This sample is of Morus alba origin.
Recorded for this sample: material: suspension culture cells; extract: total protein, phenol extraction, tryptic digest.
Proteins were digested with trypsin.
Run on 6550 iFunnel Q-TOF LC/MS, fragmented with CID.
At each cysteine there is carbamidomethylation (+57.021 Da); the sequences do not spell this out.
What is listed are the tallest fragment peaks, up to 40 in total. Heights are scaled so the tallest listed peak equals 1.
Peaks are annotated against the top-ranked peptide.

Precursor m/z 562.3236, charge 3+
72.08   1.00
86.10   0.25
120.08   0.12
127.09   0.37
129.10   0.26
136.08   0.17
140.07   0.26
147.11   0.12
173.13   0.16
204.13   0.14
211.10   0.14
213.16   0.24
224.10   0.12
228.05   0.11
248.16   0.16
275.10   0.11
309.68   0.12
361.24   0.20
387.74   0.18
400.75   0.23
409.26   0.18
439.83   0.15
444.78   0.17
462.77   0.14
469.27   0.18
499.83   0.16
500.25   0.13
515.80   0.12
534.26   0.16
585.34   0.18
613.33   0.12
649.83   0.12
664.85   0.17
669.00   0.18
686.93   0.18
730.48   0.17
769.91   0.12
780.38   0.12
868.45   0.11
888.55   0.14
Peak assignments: 248.16 [y(2) +TK]; 361.24 [y(3) +L]; 730.48 [y(6) +K[+43.0058]VV]; 409.26 [y(7)++ +S]; 888.55 [y(8) +A]; 444.78 [y(8)++]; 868.45 [b(9)]; 613.33 [b(12)++ +SK[+43.0058]V]; 400.75 [y(7)-NH3++]; 585.34 [y(11)-NH3++]; 780.38 [b(8)-NH3]; 129.10 [a(2)]; 72.08 [V immonium]; 86.10 [L/I immonium]
Putative peptide: VGNEVLGQASK[+43.0058]VVLTK
Confidence: 40%
Close rivals: anything else, probability 60%
Precursor neutral mass: 1683.949 Da